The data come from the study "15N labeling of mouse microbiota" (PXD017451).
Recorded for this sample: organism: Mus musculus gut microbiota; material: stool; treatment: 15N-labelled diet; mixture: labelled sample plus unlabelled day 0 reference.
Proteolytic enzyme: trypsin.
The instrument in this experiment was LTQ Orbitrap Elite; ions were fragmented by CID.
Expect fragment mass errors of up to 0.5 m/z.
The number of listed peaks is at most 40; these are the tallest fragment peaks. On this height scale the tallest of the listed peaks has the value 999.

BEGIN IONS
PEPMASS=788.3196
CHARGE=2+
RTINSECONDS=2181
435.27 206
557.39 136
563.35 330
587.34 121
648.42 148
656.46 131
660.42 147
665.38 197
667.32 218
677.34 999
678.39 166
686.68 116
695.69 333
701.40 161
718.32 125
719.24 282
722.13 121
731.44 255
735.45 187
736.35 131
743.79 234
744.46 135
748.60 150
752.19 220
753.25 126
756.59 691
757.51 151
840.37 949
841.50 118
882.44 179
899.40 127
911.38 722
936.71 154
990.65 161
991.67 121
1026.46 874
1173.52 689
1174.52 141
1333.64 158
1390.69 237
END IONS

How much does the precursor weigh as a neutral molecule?
The m/z less the proton mass (1.00728), all multiplied by 2, is 1574.625 Da.

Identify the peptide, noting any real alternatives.
NAGC[+57.0215]FDAYNQEMR
Match confidence: secure, 99%
Other possibilities: n/a

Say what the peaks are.
435.27 y3, 563.35 y4, 587.34 y9++, 660.42 y5-NH3, 665.38 b6, 667.32 y10++, 677.34 y5, 678.39 y5 isotope, 695.69 y11++, 718.32 b7-H2O, 719.24 b7-NH3, 731.44 y12++, 736.35 b7, 840.37 y6, 841.50 y6 isotope, 882.44 b8-NH3, 899.40 b8, 911.38 y7, 1026.46 y8, 1173.52 y9, 1174.52 y9 isotope, 1333.64 y10, 1390.69 y11

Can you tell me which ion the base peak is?
Ion: y5. m/z: 677.34. Corresponds to the last 5 residues (NQEMR), charge 1+.

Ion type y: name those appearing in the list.
y3, y4, y5, y6, y7, y8, y9, y10, y11 and y12.

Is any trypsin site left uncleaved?
Zero.